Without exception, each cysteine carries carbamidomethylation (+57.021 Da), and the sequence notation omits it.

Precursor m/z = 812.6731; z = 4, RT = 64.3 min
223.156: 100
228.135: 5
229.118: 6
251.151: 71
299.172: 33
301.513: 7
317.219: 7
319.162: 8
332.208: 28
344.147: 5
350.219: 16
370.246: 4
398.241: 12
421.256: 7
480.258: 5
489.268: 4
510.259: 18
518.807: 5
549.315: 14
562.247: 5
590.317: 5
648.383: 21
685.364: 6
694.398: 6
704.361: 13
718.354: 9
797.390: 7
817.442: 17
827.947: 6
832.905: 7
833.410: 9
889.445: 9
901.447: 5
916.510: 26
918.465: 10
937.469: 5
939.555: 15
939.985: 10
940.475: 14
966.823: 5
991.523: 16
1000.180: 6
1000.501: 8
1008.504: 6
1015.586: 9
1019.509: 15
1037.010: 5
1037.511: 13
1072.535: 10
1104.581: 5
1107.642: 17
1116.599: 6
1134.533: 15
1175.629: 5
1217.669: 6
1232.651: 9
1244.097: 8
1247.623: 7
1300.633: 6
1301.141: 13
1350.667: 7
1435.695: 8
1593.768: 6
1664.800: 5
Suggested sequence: HIVAQVIDDIAGHTLASASTLDTSIRGGEGDK (99%)
Chemical formula: C137H227N41O50
Calculated mass: 3246.6480 Da
Precursor mass error: +4.7 ppm
Share of listed intensity explained: 73%
Organism: Streptomyces peucetius
What each peak is:
223.156	a2
228.135	int QV
229.118	int ID
251.151	b2
299.172	int VAQ
319.162	y3
332.208	b3-18
344.147	int IDD
350.219	b3
398.241	int VAQV
421.256	b4
510.259	y10^2
549.315	b5
562.247	y6
648.383	b6
685.364	b13^2
718.354	y7
797.390	y16^2
827.947	b16^2
832.905	y17^2
833.410	y17^2 iso1
889.445	y18^2
901.447	y9-17
918.465	y9
939.985	y19^2
966.823	y29^3
991.523	b9
1008.504	y20^2
1019.509	y10
1037.010	y21^2
1072.535	y22^2
1134.533	y11
1175.629	b11
1232.651	b12
1244.097	y25^2
1247.623	y12
1300.633	y26^2
1301.141	y26^2 iso1
1435.695	y14
1593.768	y16
1664.800	y17
Apparently also in the isolation window: KLIEAGVLDPALTTVVLNTGDGLK [z=3] - y3 317.219, y5 489.268, y6 590.317, y7 704.361, y8 817.442, y9 916.510, b9 939.555, b11 1107.642, y12 1217.669

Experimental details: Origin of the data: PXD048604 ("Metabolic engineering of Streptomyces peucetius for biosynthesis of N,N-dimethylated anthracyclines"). Species: Streptomyces peucetius subsp. caesius. The protein sample was treated with trypsin for digestion. Instrument: Q Exactive HF; fragmentation: HCD.